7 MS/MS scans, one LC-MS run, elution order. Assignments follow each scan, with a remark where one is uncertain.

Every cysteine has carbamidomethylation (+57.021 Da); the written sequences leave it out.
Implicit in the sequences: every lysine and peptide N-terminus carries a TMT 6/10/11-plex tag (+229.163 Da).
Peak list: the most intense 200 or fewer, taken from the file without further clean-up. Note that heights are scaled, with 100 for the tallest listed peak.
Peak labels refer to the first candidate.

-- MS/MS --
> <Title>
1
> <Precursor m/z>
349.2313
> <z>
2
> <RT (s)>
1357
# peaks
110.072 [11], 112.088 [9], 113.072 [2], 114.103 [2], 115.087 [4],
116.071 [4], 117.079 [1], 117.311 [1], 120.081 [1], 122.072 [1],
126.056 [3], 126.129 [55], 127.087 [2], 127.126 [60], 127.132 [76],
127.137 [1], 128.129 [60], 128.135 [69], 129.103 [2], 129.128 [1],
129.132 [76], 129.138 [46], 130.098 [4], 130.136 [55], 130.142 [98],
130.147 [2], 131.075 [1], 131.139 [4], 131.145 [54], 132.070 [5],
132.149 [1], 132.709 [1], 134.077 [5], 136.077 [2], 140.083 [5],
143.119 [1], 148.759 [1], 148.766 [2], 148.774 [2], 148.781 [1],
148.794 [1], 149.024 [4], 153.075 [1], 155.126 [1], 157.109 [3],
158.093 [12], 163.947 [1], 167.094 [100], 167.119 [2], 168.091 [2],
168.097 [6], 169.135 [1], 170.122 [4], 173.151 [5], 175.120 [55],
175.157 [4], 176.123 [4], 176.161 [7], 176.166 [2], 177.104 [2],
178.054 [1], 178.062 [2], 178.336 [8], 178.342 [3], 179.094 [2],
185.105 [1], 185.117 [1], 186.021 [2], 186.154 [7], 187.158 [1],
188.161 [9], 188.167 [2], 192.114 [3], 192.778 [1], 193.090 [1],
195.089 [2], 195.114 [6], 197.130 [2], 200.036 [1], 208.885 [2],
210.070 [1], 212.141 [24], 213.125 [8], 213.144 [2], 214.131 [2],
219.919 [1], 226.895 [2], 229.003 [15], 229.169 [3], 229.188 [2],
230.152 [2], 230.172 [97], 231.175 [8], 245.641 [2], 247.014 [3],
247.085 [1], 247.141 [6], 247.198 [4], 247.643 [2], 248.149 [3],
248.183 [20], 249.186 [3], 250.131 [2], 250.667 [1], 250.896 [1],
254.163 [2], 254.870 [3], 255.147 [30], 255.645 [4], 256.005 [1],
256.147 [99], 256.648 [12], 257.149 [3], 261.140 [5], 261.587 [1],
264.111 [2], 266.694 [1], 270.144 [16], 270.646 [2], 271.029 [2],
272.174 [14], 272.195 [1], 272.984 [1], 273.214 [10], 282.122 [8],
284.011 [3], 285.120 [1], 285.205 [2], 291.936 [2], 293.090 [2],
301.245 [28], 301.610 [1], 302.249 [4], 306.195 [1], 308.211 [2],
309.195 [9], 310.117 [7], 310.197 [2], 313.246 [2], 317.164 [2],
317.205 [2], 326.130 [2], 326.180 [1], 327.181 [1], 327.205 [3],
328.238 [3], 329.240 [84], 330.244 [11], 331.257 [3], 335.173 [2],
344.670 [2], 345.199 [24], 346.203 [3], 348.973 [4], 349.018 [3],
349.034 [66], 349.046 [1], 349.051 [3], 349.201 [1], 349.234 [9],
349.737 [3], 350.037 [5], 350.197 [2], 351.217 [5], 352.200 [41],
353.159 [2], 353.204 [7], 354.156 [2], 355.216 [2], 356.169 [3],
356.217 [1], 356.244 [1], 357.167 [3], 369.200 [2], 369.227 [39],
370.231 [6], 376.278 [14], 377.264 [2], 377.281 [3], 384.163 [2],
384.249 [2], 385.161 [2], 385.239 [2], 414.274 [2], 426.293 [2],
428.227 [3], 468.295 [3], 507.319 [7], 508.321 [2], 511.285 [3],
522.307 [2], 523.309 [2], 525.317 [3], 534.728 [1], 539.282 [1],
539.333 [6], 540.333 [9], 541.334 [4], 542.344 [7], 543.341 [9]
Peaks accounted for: no ion series assigned
Best hit: not identified
Measured neutral mass: 696.448 Da

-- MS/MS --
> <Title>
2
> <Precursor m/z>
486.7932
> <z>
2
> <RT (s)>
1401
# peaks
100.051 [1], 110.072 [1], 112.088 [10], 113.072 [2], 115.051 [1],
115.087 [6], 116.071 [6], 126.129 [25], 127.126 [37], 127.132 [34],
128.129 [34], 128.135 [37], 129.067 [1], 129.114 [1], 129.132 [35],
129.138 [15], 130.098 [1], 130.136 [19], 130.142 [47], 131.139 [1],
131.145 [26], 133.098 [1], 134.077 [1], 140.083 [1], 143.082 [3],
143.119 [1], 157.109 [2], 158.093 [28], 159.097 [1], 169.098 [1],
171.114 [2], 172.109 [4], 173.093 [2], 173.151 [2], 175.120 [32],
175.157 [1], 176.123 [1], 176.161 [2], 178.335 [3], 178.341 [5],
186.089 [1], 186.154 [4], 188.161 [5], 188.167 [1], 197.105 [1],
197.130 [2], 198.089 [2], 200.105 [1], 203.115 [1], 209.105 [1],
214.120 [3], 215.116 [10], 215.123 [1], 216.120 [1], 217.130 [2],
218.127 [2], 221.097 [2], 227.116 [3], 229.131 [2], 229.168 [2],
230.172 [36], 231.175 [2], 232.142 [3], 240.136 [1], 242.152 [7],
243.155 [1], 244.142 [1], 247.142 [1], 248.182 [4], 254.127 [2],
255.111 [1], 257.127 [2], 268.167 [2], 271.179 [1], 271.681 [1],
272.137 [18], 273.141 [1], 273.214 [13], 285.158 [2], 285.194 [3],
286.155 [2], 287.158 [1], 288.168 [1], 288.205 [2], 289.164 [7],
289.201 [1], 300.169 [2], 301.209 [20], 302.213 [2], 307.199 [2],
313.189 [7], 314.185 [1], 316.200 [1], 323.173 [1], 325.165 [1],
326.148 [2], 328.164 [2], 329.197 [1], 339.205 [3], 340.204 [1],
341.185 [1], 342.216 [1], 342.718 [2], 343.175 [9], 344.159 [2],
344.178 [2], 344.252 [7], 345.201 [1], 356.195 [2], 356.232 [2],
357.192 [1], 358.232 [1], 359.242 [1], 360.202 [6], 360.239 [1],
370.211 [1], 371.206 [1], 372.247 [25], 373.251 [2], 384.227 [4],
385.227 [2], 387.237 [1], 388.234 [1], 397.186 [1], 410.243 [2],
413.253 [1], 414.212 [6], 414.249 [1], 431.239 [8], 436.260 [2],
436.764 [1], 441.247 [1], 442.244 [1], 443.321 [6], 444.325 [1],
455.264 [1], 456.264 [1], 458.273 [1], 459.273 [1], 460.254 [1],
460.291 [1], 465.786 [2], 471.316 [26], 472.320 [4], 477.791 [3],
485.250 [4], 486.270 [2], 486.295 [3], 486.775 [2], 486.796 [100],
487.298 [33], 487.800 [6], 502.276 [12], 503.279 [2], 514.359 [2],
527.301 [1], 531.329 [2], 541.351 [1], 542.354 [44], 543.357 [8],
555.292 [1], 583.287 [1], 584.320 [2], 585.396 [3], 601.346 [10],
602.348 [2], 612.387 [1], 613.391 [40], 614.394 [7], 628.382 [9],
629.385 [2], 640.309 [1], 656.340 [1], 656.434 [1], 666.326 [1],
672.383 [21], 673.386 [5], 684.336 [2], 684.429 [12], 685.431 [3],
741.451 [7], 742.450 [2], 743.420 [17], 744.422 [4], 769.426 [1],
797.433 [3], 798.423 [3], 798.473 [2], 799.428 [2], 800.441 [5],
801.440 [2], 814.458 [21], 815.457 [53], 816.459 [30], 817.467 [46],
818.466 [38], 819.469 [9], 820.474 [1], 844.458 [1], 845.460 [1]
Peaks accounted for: 112.088 (imm. R-NH3), 126.129 (reporter ion), 127.126 (reporter ion), 127.132 (reporter ion), 128.129 (reporter ion), 128.135 (reporter ion), 129.114 (imm. R), 129.132 (reporter ion), 129.138 (reporter ion), 130.136 (reporter ion), 130.142 (reporter ion), 131.139 (reporter ion), 131.145 (reporter ion), 157.109 (y1-H2O+), 158.093 (y1-NH3+), 159.097 (y1-NH3+ isotope), 175.120 (y1+), 176.123 (y1+ isotope), 186.089 (int(AGG)), 200.105 (int(AAG)), 214.120 (int(AAA)), 215.116 (y2-NH3+), 215.123 (int(AAA) isotope), 216.120 (y2-NH3+ isotope), 230.172 (whole tag), 231.175 (whole tag isotope), 232.142 (y2+), 257.127 (int(AAGG)), 272.137 (y3-NH3+), 273.141 (y3-NH3+ isotope), 285.158 (int(AAAA)), 289.164 (y3+), 343.175 (y4-NH3+), 344.178 (y4-NH3+ isotope), 360.202 (y4+), 414.212 (y5-NH3+), 431.239 (y5+), 443.321 (a3+), 444.325 (a3+ isotope), 471.316 (b3+), 472.320 (b3+ isotope), 477.791 (parent-H2O++), 486.796 (parent++), 487.298 (parent++ isotope), 487.800 (parent++ 2nd isotope), 502.276 (y6+), 503.279 (y6+ isotope), 514.359 (a4+), 542.354 (b4+), 543.357 (b4+ isotope), 585.396 (a5+), 613.391 (b5+), 614.394 (b5+ isotope), 656.434 (a6+), 684.429 (b6+), 685.431 (b6+ isotope), 741.451 (b7+), 742.450 (b7+ isotope), 798.473 (b8+)
Best hit: GLAAAAGGR (prob. 0.90)
Modified residues: only the fixed ones; Protein: Isoform 2 of Mitoguardin 2 (MIGA2, Q7L4E1-2); Protein positions: 315-323; Organism: Homo sapiens; Measured neutral mass: 971.572 Da

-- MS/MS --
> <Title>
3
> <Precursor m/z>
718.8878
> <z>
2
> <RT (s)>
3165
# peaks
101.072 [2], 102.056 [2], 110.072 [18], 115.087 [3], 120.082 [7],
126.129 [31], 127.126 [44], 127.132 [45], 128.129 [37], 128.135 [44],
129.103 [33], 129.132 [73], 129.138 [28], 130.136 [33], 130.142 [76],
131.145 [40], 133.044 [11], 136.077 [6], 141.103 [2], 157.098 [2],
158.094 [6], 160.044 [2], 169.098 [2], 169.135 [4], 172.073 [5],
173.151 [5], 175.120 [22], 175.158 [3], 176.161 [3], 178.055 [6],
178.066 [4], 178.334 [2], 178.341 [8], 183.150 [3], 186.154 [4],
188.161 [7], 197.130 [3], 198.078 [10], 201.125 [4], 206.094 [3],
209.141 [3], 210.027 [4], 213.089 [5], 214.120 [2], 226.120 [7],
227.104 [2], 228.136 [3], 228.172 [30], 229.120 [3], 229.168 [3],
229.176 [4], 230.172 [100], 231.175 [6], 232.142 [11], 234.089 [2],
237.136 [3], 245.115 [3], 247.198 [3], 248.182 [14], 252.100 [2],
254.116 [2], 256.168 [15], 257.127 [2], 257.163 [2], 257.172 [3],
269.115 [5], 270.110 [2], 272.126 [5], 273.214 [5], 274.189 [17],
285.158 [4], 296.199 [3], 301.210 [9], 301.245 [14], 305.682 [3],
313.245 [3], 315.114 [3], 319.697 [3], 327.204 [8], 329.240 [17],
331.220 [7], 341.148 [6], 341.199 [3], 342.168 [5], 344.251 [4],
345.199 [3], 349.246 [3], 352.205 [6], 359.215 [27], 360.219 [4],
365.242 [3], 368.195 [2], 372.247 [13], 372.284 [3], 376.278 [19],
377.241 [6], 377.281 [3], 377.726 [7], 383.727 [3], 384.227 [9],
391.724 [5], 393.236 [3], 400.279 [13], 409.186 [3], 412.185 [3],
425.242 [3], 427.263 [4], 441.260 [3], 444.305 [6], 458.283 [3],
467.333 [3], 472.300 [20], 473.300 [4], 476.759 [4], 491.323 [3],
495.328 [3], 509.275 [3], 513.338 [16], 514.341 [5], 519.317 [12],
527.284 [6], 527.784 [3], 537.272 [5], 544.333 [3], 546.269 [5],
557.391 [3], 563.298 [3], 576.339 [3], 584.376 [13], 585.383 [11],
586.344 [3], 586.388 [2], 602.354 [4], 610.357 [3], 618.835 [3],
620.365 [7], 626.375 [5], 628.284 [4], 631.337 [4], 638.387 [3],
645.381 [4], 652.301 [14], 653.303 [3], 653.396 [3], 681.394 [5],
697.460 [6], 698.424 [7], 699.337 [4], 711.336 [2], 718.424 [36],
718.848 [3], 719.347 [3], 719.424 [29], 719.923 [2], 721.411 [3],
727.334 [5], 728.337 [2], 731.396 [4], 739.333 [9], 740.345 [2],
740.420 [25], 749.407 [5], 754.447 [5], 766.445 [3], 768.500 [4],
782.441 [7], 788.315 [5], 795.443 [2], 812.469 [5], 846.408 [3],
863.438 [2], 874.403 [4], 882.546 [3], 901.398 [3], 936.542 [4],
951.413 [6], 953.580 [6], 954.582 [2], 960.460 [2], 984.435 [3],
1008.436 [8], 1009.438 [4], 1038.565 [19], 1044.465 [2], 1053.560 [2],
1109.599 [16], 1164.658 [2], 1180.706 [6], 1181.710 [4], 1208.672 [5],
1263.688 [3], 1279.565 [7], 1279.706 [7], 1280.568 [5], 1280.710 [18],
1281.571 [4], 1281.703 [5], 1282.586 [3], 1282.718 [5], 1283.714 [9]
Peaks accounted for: no ion series assigned
Best hit: unassigned
Measured neutral mass: 1435.761 Da

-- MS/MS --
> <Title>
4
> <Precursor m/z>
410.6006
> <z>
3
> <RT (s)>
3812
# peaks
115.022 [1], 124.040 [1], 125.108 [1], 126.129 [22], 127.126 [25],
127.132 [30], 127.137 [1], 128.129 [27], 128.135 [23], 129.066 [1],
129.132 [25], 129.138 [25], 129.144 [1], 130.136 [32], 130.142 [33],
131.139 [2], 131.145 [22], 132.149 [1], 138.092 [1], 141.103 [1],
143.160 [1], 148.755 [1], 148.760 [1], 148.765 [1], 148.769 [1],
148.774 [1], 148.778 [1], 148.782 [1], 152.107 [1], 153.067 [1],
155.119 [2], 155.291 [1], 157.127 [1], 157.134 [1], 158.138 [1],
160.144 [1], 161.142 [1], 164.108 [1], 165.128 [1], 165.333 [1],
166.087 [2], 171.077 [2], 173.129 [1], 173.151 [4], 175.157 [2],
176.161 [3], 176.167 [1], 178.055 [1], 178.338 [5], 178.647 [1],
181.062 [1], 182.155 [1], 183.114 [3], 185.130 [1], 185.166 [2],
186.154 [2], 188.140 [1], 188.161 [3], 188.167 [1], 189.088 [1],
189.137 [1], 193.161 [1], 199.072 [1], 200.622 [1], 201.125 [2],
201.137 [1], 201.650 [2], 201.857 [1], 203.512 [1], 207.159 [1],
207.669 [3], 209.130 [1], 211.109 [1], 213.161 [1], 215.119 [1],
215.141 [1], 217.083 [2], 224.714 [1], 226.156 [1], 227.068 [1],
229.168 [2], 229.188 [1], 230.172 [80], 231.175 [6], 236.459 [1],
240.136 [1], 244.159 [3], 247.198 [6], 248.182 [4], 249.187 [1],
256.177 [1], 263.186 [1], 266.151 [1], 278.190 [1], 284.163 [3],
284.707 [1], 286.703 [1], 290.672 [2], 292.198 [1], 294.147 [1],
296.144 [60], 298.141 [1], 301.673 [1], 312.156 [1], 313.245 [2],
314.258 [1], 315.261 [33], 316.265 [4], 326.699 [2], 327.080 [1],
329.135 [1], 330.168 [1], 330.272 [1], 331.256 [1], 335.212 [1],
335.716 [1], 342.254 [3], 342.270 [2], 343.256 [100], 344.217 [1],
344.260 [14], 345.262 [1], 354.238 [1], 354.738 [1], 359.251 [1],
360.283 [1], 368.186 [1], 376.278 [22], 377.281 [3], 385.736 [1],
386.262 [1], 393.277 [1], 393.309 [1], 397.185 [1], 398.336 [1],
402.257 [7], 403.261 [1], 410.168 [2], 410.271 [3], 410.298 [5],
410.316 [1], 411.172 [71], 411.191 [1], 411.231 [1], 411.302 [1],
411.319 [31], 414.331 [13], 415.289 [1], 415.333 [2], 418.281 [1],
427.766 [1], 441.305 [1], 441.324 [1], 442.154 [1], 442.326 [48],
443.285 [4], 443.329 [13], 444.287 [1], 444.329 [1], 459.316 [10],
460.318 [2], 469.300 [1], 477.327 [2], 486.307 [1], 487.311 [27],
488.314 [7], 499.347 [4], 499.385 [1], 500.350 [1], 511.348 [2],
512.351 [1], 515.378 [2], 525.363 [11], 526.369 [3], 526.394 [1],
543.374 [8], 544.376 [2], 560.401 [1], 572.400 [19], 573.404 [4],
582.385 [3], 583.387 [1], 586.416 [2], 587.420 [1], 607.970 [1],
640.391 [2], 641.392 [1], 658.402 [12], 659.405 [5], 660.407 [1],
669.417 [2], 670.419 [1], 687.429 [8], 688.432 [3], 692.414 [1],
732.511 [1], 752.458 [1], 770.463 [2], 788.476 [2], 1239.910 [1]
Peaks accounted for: no ion series assigned
Best hit: no reliable match
Measured neutral mass: 1228.780 Da

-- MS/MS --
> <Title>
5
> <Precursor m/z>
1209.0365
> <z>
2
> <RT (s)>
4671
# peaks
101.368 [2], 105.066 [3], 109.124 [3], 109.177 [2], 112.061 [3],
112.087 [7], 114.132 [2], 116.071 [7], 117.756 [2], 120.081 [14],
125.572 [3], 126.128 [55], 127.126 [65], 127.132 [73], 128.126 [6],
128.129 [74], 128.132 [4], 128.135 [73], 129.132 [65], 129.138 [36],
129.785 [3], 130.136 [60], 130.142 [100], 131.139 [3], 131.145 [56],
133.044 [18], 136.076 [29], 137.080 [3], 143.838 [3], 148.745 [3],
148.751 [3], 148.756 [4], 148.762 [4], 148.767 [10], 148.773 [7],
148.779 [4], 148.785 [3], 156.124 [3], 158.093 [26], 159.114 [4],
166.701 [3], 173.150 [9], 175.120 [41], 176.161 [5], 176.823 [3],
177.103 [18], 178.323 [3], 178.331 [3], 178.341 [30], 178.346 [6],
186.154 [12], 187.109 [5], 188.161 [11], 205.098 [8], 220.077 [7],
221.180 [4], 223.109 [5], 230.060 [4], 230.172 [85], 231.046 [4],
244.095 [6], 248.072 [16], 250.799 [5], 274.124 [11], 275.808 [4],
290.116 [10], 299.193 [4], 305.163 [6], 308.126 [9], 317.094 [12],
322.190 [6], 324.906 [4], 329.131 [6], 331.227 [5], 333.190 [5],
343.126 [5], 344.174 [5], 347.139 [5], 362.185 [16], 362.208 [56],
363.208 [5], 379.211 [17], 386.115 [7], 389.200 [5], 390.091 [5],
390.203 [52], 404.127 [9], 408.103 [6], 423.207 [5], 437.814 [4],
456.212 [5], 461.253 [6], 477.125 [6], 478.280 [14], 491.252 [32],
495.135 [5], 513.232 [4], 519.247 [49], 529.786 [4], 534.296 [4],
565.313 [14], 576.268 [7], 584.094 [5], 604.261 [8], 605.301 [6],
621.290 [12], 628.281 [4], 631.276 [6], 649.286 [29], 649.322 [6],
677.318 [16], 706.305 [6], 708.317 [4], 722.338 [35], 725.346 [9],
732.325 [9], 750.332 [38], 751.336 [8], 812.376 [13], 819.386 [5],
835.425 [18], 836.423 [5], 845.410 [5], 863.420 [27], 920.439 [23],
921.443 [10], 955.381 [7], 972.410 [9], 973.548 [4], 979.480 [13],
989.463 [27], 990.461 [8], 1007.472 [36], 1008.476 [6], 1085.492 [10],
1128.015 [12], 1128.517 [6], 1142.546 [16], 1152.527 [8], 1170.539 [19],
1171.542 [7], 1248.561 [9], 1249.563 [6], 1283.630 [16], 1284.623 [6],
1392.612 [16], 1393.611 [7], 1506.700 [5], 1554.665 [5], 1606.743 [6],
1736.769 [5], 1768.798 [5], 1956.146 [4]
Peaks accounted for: no ion series assigned
Best hit: no peptide assigned
Measured neutral mass: 2416.058 Da

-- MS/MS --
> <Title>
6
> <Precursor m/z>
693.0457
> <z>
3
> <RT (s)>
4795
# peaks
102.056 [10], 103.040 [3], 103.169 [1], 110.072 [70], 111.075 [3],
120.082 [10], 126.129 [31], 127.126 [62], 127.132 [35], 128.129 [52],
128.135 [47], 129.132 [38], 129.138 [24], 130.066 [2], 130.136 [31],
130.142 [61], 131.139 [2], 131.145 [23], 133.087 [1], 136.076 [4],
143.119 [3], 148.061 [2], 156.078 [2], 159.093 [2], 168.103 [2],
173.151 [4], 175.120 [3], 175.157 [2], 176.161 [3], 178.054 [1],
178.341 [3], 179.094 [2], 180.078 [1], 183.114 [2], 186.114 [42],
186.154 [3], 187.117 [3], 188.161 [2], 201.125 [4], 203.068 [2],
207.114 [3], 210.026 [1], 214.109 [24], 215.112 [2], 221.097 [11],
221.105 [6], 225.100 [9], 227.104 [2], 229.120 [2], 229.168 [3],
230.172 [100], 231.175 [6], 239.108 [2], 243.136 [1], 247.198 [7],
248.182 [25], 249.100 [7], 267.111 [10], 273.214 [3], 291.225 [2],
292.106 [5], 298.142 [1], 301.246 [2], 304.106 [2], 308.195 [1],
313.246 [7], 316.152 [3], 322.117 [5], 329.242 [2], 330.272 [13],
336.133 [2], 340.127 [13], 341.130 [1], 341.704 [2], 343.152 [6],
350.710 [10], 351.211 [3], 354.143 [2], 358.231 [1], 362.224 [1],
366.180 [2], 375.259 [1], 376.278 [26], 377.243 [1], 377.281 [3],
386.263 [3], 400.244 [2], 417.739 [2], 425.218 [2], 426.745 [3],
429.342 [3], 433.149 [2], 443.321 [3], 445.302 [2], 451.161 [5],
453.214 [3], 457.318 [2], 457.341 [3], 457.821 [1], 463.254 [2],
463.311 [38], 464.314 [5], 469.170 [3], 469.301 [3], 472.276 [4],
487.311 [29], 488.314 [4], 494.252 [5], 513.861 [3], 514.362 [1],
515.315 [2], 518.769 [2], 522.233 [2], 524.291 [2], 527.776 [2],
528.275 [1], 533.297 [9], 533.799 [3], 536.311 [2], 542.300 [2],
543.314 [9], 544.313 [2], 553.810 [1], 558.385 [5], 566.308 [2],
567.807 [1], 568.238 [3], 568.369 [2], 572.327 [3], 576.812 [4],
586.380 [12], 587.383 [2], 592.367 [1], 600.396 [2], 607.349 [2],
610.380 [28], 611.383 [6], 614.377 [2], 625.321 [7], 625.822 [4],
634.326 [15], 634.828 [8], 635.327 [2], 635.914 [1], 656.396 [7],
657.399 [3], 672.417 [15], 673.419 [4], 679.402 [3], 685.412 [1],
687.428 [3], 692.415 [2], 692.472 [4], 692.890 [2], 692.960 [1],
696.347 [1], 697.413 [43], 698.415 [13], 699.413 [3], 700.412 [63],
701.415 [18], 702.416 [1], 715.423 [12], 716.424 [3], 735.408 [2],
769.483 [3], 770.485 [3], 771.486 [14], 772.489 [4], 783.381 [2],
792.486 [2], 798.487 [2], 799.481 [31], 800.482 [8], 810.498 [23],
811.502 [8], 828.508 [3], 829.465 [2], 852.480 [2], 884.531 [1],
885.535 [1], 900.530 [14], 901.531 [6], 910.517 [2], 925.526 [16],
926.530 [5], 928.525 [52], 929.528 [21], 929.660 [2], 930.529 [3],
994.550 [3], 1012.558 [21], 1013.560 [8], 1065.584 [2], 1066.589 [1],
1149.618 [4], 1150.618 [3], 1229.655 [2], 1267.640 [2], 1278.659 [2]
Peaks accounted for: no ion series assigned
Best hit: unassigned
Measured neutral mass: 2076.115 Da

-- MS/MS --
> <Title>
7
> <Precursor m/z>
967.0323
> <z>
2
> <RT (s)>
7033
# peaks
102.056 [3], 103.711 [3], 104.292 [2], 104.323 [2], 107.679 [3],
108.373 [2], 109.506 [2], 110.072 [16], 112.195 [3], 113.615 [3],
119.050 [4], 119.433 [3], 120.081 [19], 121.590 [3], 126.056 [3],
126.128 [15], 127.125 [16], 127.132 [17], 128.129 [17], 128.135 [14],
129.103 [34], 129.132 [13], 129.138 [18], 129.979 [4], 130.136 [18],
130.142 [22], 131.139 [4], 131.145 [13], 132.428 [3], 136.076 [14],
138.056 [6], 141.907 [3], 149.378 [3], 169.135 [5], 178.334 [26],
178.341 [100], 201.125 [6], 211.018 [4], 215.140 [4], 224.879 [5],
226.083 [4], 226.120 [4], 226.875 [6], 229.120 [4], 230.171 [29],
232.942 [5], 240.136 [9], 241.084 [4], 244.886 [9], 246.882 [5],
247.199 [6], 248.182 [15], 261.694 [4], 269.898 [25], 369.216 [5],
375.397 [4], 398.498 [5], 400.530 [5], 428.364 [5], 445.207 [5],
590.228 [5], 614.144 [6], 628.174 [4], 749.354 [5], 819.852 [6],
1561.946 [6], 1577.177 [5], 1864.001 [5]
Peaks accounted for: no ion series assigned
Best hit: not identified
Measured neutral mass: 1932.050 Da

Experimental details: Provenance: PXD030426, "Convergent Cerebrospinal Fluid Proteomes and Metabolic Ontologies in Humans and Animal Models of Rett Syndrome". Species in the dataset: Homo sapiens and Rattus norvegicus. The study compares proteomes of wild type and Mecp2 knockout rat cortex, hippocampus and cerebrospinal fluid at postnatal day 25, cerebrospinal fluid of Rett syndrome patients before and after recombinant IGF-1 treatment, and LUHMES neurons carrying Mecp2 knockout or disease-associated point mutations. Tissue and cell samples were TMT-labelled; cerebrospinal fluid was measured label-free. Only two TMT pooled runs are deposited here. Tissue lysed in 8 M urea Tris buffer with protease and phosphatase inhibitors, trypsin digested overnight, TMT labelled and pooled; analysed on Orbitrap Fusion Lumos. Digested with trypsin. Spectra were recorded on Orbitrap Fusion Lumos using HCD fragmentation.